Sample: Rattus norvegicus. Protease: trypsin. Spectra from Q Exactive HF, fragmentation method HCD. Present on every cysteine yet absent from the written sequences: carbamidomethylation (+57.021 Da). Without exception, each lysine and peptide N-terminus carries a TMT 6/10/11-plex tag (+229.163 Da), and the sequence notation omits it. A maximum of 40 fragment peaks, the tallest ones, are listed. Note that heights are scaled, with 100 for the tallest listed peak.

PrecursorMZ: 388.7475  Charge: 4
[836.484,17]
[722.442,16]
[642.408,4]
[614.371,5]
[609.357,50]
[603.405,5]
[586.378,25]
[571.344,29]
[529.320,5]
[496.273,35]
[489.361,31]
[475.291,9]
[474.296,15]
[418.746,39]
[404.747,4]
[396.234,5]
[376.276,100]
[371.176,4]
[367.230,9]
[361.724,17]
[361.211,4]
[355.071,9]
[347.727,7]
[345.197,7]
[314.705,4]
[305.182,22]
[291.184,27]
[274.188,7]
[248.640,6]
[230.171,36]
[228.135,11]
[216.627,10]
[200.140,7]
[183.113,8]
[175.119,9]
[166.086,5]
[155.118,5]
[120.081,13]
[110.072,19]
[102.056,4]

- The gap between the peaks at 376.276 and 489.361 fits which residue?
  The interval measures 113.085 and matches leucine or isoleucine (L/I), residue mass 113.084.

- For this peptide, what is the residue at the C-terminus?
  Lysine, K.

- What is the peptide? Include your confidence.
  1) HEIININLK: 0.99

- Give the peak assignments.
  376.276: y1 | 489.361: y2 | 603.405: y3 | 367.230: b1 | 496.273: b2 | 248.640: b2 2+ | 609.357: b3 | 305.182: b3 2+ | 722.442: b4 | 361.724: b4 2+ | 836.484: b5 | 418.746: b5 2+ | 475.291: b6 2+ | 586.378: y3-NH3 | 200.140: int IN-CO | 228.135: int IN | 102.056: Imm-E | 110.072: Imm-H | 230.171: tag ion

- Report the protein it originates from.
  Glutathione S-transferase omega-1 (Gsto1, Q9Z339), residues 49 to 57 (not unique: other genes encoding it, 1).

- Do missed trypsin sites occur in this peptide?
  Count: 0.

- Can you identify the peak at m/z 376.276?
  m/z 376.276 is due to y1, that is, the last residue (K), charge 1+.

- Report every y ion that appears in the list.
  y1, y2 and y3.